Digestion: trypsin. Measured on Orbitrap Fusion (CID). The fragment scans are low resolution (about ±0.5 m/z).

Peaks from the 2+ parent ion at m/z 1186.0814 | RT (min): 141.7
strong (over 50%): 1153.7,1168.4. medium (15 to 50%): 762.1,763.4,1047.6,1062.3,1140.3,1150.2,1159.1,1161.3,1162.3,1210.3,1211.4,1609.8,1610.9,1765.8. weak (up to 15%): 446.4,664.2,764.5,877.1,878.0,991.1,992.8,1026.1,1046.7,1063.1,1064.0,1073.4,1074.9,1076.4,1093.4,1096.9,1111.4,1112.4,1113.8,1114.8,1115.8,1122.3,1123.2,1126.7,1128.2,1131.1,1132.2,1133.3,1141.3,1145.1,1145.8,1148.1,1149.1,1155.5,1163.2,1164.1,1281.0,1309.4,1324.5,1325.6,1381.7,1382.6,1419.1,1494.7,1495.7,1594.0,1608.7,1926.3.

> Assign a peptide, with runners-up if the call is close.
(+229.16)-ETFGVNNAVYGIDAMNPSSR
Probability: 0.99

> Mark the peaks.
664.2: b4; 762.1: y7; 763.4: b5; 764.5: b5+i; 877.1: y8 or b6; 1062.3: b8; 1161.3: b9; 1162.3: b9+i; 1210.3: y11; 1211.4: y11+i; 1309.4: y12; 1324.5: b10; 1381.7: b11; 1382.6: b11+i; 1494.7: b12 or y14; 1608.7: y15; 1609.8: b13; 1610.9: b13+i